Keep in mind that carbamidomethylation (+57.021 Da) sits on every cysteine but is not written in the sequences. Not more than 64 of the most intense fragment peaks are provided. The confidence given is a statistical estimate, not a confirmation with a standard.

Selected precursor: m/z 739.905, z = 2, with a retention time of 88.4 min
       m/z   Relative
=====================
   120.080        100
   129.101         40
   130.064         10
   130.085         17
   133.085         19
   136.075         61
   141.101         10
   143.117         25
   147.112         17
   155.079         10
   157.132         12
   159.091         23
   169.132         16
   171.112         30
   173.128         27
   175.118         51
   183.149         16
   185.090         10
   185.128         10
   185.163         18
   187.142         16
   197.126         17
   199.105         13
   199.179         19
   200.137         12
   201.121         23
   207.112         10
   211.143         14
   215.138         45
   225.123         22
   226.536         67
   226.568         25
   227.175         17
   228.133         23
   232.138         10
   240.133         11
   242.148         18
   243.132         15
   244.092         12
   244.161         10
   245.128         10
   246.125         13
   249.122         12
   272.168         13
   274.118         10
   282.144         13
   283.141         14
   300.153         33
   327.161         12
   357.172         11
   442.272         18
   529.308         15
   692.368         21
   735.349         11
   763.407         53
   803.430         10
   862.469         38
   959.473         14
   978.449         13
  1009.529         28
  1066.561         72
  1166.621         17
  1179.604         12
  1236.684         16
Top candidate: ELGIGFVAYSPLGR, tentative, 50%; alternatively ELGIGFVAYSPIGR, tentative, 50%
Assigned peaks (top candidate): 175.118 y(1) | 232.138 y(2) | 442.272 y(4) | 529.308 y(5) | 692.368 y(6) | 763.407 y(7) | 862.469 y(8) | 1009.529 y(9) | 1066.561 y(10) | 1236.684 y(12) | 243.132 b(2) | 300.153 b(3) | 225.123 b(2)-18 | 282.144 b(3)-18 | 215.138 a(2) | 143.117 internal LG-28 | 171.112 internal LG | 183.149 internal PL-28 | 185.090 internal SP | 211.143 internal PL | 228.133 internal GIG | 120.080 Imm-F | 136.075 Imm-Y

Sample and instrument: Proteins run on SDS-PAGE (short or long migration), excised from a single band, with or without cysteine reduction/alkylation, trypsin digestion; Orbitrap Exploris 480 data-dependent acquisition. Sample details: material: tomb wall material. Proteins were proteolysed with trypsin. Spectra were acquired on Orbitrap Exploris 480.